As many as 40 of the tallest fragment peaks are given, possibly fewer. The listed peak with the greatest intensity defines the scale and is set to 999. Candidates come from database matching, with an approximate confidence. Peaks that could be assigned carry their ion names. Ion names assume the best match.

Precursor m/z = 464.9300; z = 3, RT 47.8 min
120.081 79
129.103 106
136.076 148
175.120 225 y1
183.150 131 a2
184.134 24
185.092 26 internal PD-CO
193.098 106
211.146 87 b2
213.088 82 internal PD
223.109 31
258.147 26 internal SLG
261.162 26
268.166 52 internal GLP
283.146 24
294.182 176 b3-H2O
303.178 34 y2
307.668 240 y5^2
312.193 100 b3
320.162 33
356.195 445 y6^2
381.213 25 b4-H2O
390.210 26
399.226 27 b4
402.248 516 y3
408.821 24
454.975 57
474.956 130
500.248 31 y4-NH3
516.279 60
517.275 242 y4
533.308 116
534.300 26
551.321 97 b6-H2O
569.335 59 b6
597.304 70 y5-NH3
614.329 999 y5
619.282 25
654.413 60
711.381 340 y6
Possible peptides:
1) PLTSLGLPPDVQR | 90%
Precursor error: -6.5 ppm; Backbone bonds with an ion: 10 of 12; Stretches of unproven order: P1-L2, L5-G6

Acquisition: Taxon: Homo sapiens. The proteins had been digested by trypsin. Which fragmentation method? HCD.